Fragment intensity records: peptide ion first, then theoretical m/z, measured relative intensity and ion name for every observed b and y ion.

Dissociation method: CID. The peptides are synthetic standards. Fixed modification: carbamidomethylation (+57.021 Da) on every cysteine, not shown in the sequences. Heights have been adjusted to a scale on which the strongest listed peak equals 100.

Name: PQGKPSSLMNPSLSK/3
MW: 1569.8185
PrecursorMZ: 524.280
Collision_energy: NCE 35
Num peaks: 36
217.634 1 y_4^2
226.119 19 b_2
234.145 10 y_2
254.648 1 b_5^2
266.160 6 y_5^2
283.140 6 b_3
298.164 6 b_6^2
323.182 3 y_6^2
341.680 4 b_7^2
347.229 4 y_3
388.702 4 y_7^2
398.222 10 b_8^2
411.235 13 b_4
434.261 4 y_4
463.742 26 b_9^2
508.288 6 b_5
531.314 54 y_5
532.276 14 y_10^2
569.290 3 b_11^2
580.803 16 y_11^2
595.320 7 b_6
612.806 9 b_12^2
644.850 9 y_12^2
645.357 73 y_6
669.348 9 b_13^2
673.361 100 y_13^2
682.352 3 b_7
712.864 9 b_14^2
737.390 44 y_14^2
776.397 50 y_7
795.436 10 b_8
889.481 7 y_8
926.476 7 b_9
976.513 4 y_9
1040.519 1 b_10
1160.598 9 y_11

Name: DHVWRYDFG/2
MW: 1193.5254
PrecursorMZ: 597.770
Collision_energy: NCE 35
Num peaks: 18
223.108 5 y_2
253.093 59 b_2
329.153 1 y_5^2
338.135 1 y_3
347.675 5 b_5^2
352.162 41 b_3
429.206 6 b_6^2
486.720 67 b_7^2
501.198 4 y_4
538.241 8 b_4
540.257 43 y_8^2
560.254 66 b_8^2
657.299 16 y_5
694.342 7 b_5
843.378 100 y_6
857.405 5 b_6
942.447 73 y_7
972.432 15 b_7

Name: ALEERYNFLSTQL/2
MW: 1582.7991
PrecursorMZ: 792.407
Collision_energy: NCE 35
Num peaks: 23
260.160 6 y_2
361.208 10 y_3
448.240 18 y_4
512.248 2 b_8^2
561.324 13 y_5
568.790 8 b_9^2
599.315 7 b_5
612.306 5 b_10^2
662.830 7 b_11^2
700.346 9 y_11^2
708.393 25 y_6
726.859 59 b_12^2
756.888 4 y_12^2
762.378 15 b_6
822.436 3 y_7
876.421 23 b_7
985.499 4 y_8
1023.489 40 b_8
1136.573 100 b_9
1141.600 2 y_9
1223.605 35 b_10
1270.643 3 y_10
1324.653 22 b_11